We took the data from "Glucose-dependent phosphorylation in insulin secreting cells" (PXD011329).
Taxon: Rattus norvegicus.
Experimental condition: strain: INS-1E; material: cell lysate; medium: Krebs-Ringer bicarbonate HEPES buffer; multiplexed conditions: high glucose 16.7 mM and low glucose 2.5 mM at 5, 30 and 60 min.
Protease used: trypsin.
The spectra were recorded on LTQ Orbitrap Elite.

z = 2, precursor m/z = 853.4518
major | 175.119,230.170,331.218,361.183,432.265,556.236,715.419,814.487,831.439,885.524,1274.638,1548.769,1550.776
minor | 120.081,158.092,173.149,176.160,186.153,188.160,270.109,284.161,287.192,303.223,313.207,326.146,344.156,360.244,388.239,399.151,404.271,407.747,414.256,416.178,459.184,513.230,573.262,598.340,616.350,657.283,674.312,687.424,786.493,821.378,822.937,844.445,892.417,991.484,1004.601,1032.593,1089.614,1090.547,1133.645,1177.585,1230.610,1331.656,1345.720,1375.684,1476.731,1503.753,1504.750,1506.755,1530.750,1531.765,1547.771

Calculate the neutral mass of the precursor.
With 1.00728 as the proton mass, (m/z − 1.00728) × 2 = 1704.889 Da.

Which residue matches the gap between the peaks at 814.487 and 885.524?
They sit 71.037 apart, and that matches alanine (A) (residue mass 71.037).

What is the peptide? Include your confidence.
(+229.16)-TTPSVVAFTPDGER (99%)

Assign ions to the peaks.
120.081 = imm F, 158.092 = y(1)-NH3+, 175.119 = y(1)+, 230.170 = cleaved tag, 270.109 = PDG internal, 284.161 = PSV internal, 303.223 = a(1)+, 331.218 = b(1)+, 344.156 = y(3)-NH3+, 361.183 = y(3)+, 399.151 = PDGE internal, 404.271 = a(2)+, 414.256 = b(2)-H2O+, 432.265 = b(2)+, 459.184 = y(4)-NH3+, 556.236 = y(5)-NH3+, 573.262 = y(5)+, 598.340 = b(4)-H2O+, 616.350 = b(4)+, 657.283 = y(6)-NH3+, 674.312 = y(6)+, 687.424 = a(5)+, 715.419 = b(5)+, 786.493 = a(6)+, 814.487 = b(6)+, 821.378 = y(7)+, 844.445 = prec-H2O++, 885.524 = b(7)+, 892.417 = y(8)+, 991.484 = y(9)+, 1004.601 = a(8)+, 1032.593 = b(8)+, 1090.547 = y(10)+, 1133.645 = b(9)+, 1177.585 = y(11)+, 1274.638 = y(12)+, 1345.720 = b(11)+, 1375.684 = y(13)+

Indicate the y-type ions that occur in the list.
y1, y3, y5, y6, y7, y8, y9, y10, y11, y12 and y13.

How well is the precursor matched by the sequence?
Theoretical m/z = 853.4516, thus error = +0.3 ppm.